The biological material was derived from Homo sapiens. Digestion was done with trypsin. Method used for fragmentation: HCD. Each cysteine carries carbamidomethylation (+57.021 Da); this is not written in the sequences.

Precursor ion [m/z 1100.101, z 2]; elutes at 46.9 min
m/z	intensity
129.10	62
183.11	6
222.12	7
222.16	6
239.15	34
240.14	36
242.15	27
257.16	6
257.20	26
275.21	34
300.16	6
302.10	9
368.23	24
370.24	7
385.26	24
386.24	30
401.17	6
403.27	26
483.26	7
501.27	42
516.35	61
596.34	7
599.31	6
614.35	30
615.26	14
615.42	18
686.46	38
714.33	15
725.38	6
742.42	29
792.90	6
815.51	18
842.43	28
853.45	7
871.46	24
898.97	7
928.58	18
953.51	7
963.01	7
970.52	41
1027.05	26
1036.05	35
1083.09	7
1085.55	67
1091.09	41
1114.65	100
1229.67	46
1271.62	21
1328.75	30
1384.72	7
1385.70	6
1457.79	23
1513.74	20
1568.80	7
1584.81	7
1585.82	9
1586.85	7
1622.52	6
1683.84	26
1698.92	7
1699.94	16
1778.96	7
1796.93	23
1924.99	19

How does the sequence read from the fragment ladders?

The neutral mass calculated from the precursor m/z 1100.101 and charge 2+ is 2198.187 Da.

y ions in order from the C-terminus, measured from water plus a proton (19.018):
y2 275.21: +256.19 = a mass that would fit K + K
y3 403.27: +128.06 = Q
y4 516.35: +113.08 = L/I
y5 615.42: +99.07 = V
y6 686.46: +71.04 = A
y7 815.51: +129.05 = E
y8 928.58: +113.07 = L/I
y 1114.65: +186.07 = a gap that may be W, or A + D, or E + G (this step gives no order)
y 1229.67: +115.02 = D
y 1328.75: +99.08 = V
y 1457.79: +129.04 = E
y 1698.92: +241.13 = a gap that may be L/I + Q (this step gives no order)
Between the last y ion and the whole peptide (MH+): 500.27 = residues left unassigned

b ions, from the N-terminus, starting at a proton (1.007):
b2 257.20: +256.19 = a mass that would fit K + K
b3 386.24: +129.04 = E
b4 501.27: +115.03 = D
b5 614.35: +113.08 = L/I
b6 742.42: +128.07 = Q
b7 871.46: +129.04 = E
b8 970.52: +99.06 = V
b9 1085.55: +115.03 = D
b 1271.62: +186.07 = a gap that may be W, or A + D, or E + G (this step gives no order)
b 1384.72: +113.10 = L/I
b 1924.99: +540.27 = residues left unassigned
Difference between MH+ less water and the last b ion: 256.19 = a mass that would fit K + K

That gives {256.19}EDLQEVD{186.07}LEAVLQ{256.19}; these steps do not settle the rest. Each L may be isoleucine.

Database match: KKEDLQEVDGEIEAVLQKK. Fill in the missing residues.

256.19 = KK (calculated 256.190)
186.07 = GE (calculated 186.064)
256.19 = KK (calculated 256.190)
Calculated mass 2198.179 Da; observed 2198.187 Da.

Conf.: 99%
Explained peaks: y10 (1114.65), b9 (1085.55), y1-H2O (129.10), y4 (516.35), y11 (1229.67), b4 (501.27), precursor-H2O 2+ (1091.09), b8 (970.52), y6 (686.46), y18 2+ (1036.05), y2 (275.21), b3 (386.24), y12 (1328.75), b5 (614.35), b6 (742.42), b15 2+ (842.43), LQ internal (242.15), b15 (1683.84), b2 (257.20), b18 2+ (1027.05), y3 (403.27), b7 (871.46), y3-H2O (385.26), b3-H2O (368.23), y13 (1457.79), b16 (1796.93), b11 (1271.62), b13 (1513.74), b17 (1924.99), y8 (928.58), y7 (815.51), y5 (615.42), DGE internal (302.10), b16 2+ (898.97), b5-H2O (596.34), b17 2+ (963.01), LQK internal (370.24), y14-NH3 (1568.80), b12 (1384.72), b4-H2O (483.26), b8-NH3 (953.51), y15 (1698.92), b7-H2O (853.45), b6-NH3 (725.38), QK internal (257.16), GEI internal (300.16), EVDG internal (401.17), b14 2+ (792.90)